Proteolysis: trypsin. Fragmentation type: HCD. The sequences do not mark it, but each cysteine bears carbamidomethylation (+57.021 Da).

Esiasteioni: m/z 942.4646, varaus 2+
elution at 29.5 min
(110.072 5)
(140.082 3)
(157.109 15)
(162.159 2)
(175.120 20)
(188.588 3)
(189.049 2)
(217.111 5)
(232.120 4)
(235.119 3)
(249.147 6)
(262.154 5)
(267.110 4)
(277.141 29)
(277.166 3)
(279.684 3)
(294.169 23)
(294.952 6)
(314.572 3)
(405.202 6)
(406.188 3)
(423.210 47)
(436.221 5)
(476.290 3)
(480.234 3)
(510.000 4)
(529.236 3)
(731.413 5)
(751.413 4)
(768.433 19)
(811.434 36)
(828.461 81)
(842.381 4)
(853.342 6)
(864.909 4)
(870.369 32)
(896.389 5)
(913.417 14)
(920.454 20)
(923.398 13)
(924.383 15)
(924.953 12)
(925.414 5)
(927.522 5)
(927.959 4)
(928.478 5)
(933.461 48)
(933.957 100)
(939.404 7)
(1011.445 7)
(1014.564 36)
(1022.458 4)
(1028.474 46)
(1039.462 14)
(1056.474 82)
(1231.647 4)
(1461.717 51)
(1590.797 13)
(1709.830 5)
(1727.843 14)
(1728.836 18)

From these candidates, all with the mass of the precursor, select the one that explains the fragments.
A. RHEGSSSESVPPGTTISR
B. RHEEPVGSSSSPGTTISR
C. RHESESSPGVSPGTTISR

Best fit: A

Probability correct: 0.99
Fragment ions: 933.957 precursor-NH3 2+, 1056.474 b10, 828.461 y8, 1461.717 y15, 933.461 precursor-H2O 2+, 423.210 b3, 1028.474 a10, 1014.564 y10, 811.434 y8-NH3, 870.369 b8, 277.141 b2-NH3, 294.169 b2, 175.120 y1, 1728.836 y17 iso1, 157.109 y1-H2O, 1727.843 y17, 1039.462 b10-NH3, 939.404 b9-H2O, 405.202 b3-H2O, 853.342 b8-NH3, 1709.830 b17, 731.413 y7, 110.072 imm. H, 927.522 y9, 262.154 y2, 842.381 a8, 267.110 HE internal, 406.188 b3-NH3, 476.290 y4, 480.234 b4